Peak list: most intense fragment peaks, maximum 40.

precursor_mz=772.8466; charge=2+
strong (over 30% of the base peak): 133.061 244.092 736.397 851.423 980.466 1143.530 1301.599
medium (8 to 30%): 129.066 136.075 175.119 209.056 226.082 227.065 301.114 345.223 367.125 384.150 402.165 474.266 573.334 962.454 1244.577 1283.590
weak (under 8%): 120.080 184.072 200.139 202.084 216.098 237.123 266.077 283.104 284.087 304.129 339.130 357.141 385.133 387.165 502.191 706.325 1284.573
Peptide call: DQGTYEDYVEGLR (confidence 99%)
Formula: C66H97N17O26 | Error: -0.3 ppm | Backbone bonds with an ion: 10 of 12 | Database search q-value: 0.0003 | From protein: Myosin light polypeptide 6 (MYL6, P60660) | Position in protein: 82-94 | Protein's organism: Homo sapiens | Measured neutral mass: 1543.679 Da | Stretches of unproven order: D1-Q2, G11-L12
Peak annotations: 136.08: immonium Y; 175.12: y(1); 216.10: a(2); 226.08: b(2)-H2O; 227.07: b(2)-NH3; 244.09: b(2); 283.10: b(3)-H2O; 284.09: b(3)-NH3; 301.11: b(3); 345.22: y(3); 384.15: b(4)-H2O; 385.13: b(4)-NH3; 402.17: b(4); 474.27: y(4); 573.33: y(5); 706.33: y(12)-H2O^2; 736.40: y(6); 851.42: y(7); 962.45: y(8)-H2O; 980.47: y(8); 1143.53: y(9); 1244.58: y(10); 1283.59: y(11)-H2O; 1284.57: y(11)-NH3; 1301.60: y(11)

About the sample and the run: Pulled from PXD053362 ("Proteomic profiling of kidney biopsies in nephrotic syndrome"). The origin of the sample is Homo sapiens. Sample details: material: laser-microdissected kidney biopsy tissue (FFPE); clinical group: idiopathic nephrotic syndrome. Enzymatic digestion was performed using trypsin. Mass spectrometer: Orbitrap Exploris 480. Fragmentation method: HCD.